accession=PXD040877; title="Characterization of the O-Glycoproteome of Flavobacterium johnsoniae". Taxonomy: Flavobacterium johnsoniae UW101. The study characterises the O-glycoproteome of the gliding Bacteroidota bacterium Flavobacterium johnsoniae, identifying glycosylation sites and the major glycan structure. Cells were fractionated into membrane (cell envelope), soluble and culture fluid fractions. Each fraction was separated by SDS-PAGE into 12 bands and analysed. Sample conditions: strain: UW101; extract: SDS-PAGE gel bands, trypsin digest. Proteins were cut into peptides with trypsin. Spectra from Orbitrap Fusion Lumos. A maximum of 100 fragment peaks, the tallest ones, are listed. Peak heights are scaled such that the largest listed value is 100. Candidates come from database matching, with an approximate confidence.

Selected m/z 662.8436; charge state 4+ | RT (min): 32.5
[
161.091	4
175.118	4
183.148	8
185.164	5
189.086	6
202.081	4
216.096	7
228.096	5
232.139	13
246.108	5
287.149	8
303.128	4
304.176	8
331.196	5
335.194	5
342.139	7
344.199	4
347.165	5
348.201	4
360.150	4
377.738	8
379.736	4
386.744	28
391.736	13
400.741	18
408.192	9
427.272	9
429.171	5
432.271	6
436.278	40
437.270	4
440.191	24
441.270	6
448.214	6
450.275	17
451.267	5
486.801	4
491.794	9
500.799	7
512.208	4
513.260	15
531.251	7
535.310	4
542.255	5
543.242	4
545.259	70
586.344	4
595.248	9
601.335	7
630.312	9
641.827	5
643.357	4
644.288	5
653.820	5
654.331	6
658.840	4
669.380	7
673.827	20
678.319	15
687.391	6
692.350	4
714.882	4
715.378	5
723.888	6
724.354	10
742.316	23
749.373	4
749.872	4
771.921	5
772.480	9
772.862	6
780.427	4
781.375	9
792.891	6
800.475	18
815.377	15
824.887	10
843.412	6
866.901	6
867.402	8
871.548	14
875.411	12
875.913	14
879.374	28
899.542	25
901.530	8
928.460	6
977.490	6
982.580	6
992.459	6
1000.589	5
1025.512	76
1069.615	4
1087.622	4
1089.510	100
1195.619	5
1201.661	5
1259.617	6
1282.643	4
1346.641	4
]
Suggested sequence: FRKPGTLVTSNTSGIPIHFM(+15.99)SEGR [99%]
Modifications: oxidation on M20; Theoretical neutral mass: 2647.3541 Da; Cleavages seen: 20 of 23; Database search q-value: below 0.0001; Protein: 3-hydroxyacyl-CoA dehydrogenase, NAD-binding (Fjoh_4753, A5FAL7); Taxon: Flavobacterium johnsoniae
Peaks accounted for:
y9: 1089.51
y9-CH4SO: 1025.51
y9^2+: 545.26
y7: 879.37
b8: 899.54
y7^2+: 440.19
y6: 742.32
y12^2+: 673.83
b7^2+: 400.74
b7: 800.48
b8^2+: 450.28
y7-CH4SO: 815.38
y6-CH4SO: 678.32
y9-CH4SO^2+: 513.26
y16^2+ isotope: 875.91
a8: 871.55
y2: 232.14
b7-H2O^2+: 391.74
y16^2+: 875.41
y15^2+: 824.89
y13^2+: 724.35
a7: 772.48
b9-H2O^2+: 491.79
y5: 595.25
y11^2+: 630.31
y14^2+: 781.38
y7-CH4SO^2+: 408.19
b2-NH3: 287.15
y16-NH3^2+ isotope: 867.40
b2: 304.18
b11^2+: 601.34
y4-NH3^2+: 216.10
b9^2+: 500.80
b6-H2O: 669.38
y5-CH4SO: 531.25
y8: 992.46
y15-CH4SO^2+: 792.89
y16-CH4SO^2+: 843.41
int TS: 189.09
b8-H2O^2+: 441.27
b3: 432.27
b14^2+: 723.89
y11: 1259.62
y4: 448.21
y14-NH3^2+: 772.86
b6: 687.39
y16-NH3^2+: 866.90
y8-CH4SO: 928.46
b9-H2O: 982.58
b6-H2O^2+: 335.19
y12-CH4SO^2+: 641.83
int TSG: 246.11
b15-NH3^2+: 771.92
y11-CH4SO: 1195.62
b11: 1201.66
b9: 1000.59
int TSG-H2O: 228.10
b14-NH3^2+: 715.38
y12: 1346.64
b10-H2O^2+: 535.31
int PIH: 348.20
b10-H2O: 1069.62
b14-H2O^2+: 714.88
int SN: 202.08
int TSN: 303.13
y14-CH4SO^2+ isotope: 749.87
y1: 175.12
b6^2+: 344.20
b15^2+: 780.43
y13-CH4SO^2+: 692.35
int NTSG: 360.15
b5: 586.34
int TS-CO: 161.09
b10: 1087.62
y14-CH4SO^2+: 749.37
y12-CH4SO: 1282.64